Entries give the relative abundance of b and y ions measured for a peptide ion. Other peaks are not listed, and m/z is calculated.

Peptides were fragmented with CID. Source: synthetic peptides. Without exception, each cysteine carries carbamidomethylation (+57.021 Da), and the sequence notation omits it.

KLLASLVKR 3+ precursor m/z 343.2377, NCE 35
152.11 1 y2++
175.12 12 y1
201.64 7 y3++
242.19 2 b2
257.17 1 b5++
258.19 4 y4++
301.70 5 y5++
303.21 14 y2
313.72 2 b6++
337.22 17 y6++
355.27 1 b3
363.25 1 b7++
393.76 59 y7++
402.28 18 y3
426.31 3 b4
427.30 3 b8++
450.31 100 y8++
513.34 5 b5
515.37 3 y4
602.40 5 y5
626.42 3 b6
673.44 8 y6
725.49 1 b7
786.52 1 y7

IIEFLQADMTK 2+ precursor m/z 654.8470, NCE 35
227.18 16 b2
248.16 6 y2
283.14 1 y5++
347.17 1 y6++
356.22 10 b3
379.20 9 y3
403.71 1 y7++
477.24 1 y8++
494.23 26 y4
503.29 19 b4
541.76 9 y9++
565.27 31 y5
598.30 24 y10++
616.37 26 b5
693.32 39 y6
744.43 14 b6
806.41 27 y7
815.47 20 b7
930.49 9 b8
953.48 47 y8
1061.53 10 b9
1082.52 100 y9
1162.58 9 b10
1195.60 3 y10

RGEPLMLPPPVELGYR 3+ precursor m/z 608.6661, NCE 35
175.12 1 y1
198.11 1 y3++
214.13 1 b2
277.16 1 b5++
319.17 1 y5++
338.18 1 y2
342.68 2 b6++
343.17 2 b3
368.70 1 y6++
395.20 1 y3
399.22 22 b7++
417.23 1 y7++
440.23 1 b4
447.75 10 b8++
465.76 3 y8++
496.27 3 b9++
508.29 1 y4
514.28 100 y9++
544.80 1 b10++
553.31 5 b5
570.82 9 y10++
594.33 2 b11++
636.34 1 y11++
637.33 1 y5
658.86 1 b12++
684.35 24 b6
692.89 1 y12++
715.40 2 b13++
736.40 1 y6
741.41 1 y13++
797.43 67 b7
825.44 1 b15++
833.45 3 y7
834.44 1 y15++
894.49 1 b8
930.50 12 y8
991.54 1 b9
1027.56 23 y9
1088.59 1 b10
1140.64 1 y10
1187.66 1 b11

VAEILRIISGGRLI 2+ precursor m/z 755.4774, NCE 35
245.19 2 y2
300.16 6 b3
358.23 1 y7++
398.26 1 b7++
401.29 3 y3
413.24 18 b4
414.77 1 y8++
458.31 3 y4
492.82 4 y9++
498.32 3 b9++
515.33 11 y5
526.32 7 b5
549.36 16 y10++
555.34 1 b11++
602.36 25 y6
605.90 81 y11++
633.39 100 b12++
670.42 5 y12++
682.42 15 b6
689.93 17 b13++
715.45 30 y7
795.51 9 b7
828.53 33 y8
908.59 25 b8
984.63 2 y9
995.62 13 b9
1052.65 4 b10
1097.72 1 y10
1109.67 8 b11
1210.80 1 y11
1265.77 1 b12